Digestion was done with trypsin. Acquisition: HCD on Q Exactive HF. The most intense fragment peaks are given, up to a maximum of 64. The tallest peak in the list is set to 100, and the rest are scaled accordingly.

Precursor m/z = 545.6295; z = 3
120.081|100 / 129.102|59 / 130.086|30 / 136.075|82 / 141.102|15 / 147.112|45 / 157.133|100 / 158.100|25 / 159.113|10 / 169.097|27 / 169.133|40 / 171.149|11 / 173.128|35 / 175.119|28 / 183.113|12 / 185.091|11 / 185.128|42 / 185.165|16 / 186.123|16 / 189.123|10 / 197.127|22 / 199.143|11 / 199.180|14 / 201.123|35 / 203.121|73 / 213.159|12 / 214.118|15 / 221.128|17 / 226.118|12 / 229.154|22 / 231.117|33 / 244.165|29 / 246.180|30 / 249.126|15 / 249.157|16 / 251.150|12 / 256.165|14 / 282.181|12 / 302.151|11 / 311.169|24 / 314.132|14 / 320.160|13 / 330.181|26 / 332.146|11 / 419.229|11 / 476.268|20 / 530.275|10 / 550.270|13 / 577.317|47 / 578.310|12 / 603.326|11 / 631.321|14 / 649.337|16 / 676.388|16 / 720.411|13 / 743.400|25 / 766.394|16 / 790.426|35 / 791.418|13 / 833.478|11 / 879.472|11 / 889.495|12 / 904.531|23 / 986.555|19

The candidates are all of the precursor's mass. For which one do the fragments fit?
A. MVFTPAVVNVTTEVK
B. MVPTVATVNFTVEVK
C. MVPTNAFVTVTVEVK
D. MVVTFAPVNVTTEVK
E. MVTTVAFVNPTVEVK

Result: D, MVVTFAPVNVTTEVK.

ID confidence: 0.99
Assigned peaks:
  120.081 F immonium
  203.121 a2
  129.102 y1-H2O
  577.317 y5
  147.112 y1
  790.426 y7
  231.117 b2
  130.086 y1-NH3
  246.180 y2
  330.181 b3
  311.169 int. PVN
  229.154 y2-NH3
  476.268 y4
  986.555 y9
  649.337 b6
  676.388 y6
  631.321 b6-H2O
  314.132 int. TTE-H2O
  320.160 int. TFA
  578.310 b5
  889.495 y8
  419.229 int. VTFA
  332.146 int. TTE
  302.151 int. TFA-H2O